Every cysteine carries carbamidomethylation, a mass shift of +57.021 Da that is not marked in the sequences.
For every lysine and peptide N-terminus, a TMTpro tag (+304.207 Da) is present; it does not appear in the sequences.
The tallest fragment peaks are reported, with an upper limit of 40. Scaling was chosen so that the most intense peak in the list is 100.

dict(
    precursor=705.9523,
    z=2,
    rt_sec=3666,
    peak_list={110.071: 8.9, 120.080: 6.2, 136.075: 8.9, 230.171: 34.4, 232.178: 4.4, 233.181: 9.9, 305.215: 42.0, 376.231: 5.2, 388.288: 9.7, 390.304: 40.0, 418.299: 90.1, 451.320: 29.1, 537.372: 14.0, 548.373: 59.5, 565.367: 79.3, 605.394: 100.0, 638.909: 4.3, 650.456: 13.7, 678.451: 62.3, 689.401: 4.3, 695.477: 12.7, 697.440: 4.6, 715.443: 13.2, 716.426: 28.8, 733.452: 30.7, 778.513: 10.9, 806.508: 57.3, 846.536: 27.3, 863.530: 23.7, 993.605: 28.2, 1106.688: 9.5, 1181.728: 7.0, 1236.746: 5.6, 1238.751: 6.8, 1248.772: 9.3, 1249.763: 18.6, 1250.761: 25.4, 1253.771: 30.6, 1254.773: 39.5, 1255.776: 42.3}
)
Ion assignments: 451.320 -> y_1; 548.373 -> y_2; 605.394 -> y_3; 733.452 -> y_4; 846.536 -> y_5; 993.605 -> y_6; 418.299 -> b_1; 565.367 -> b_2; 678.451 -> b_3; 806.508 -> b_4; 863.530 -> b_5; 715.443 -> y_4-H2O; 716.426 -> y_4-NH3; 390.304 -> a_1; 537.372 -> a_2; 650.456 -> a_3; 778.513 -> a_4; 697.440 -> precursor-NH3++; 120.080 -> immonium F; 305.215 -> whole tag
Assignment: LFLQGPK [99%]
Mods: only the fixed ones
Precursor mass error: +0.6 ppm
Intensity explained: 72%
Cleavages seen: 6 of 6
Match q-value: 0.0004
Source protein: Pyruvate carboxylase, mitochondrial (PC, P11498)
Species: Homo sapiens
Measured neutral mass: 1409.890 Da
Residues the ladder does not order: none

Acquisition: The sample originates from Homo sapiens. Conditions of this sample: material: cells. Protease used: trypsin. The method of fragmentation was HCD.